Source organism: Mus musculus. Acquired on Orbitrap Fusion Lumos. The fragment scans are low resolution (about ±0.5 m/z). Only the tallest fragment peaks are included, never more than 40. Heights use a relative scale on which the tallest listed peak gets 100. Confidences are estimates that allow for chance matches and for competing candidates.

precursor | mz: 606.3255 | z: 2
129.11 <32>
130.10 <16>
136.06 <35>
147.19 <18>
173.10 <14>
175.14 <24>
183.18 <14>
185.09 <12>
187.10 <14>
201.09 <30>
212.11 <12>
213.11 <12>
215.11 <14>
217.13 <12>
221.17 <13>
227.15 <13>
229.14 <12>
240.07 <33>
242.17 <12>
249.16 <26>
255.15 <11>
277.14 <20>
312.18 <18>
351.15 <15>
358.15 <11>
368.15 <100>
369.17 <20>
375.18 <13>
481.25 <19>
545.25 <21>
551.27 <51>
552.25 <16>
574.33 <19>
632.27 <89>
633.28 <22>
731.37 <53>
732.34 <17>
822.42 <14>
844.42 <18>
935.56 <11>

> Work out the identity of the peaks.
175.14,y1
212.11,a2
240.07,b2
351.15,b3-NH3
358.15,y3-NH3
368.15,b3
369.17,b3 isotope
375.18,y3
481.25,b4
545.25,y5
551.27,y10(2+)
632.27,y6
633.28,y6 isotope
731.37,y7
732.34,y7 isotope
844.42,y8

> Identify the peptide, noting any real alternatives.
(pyro)-QQQLVSGLAER
Confidence: 99%

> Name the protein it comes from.
Formin-binding protein 4 (Fnbp4, Q6ZQ03), residues 997 to 1007.

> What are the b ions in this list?
b2, b3 and b4.

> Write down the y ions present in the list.
y1, y3, y5, y6, y7, y8 and y10.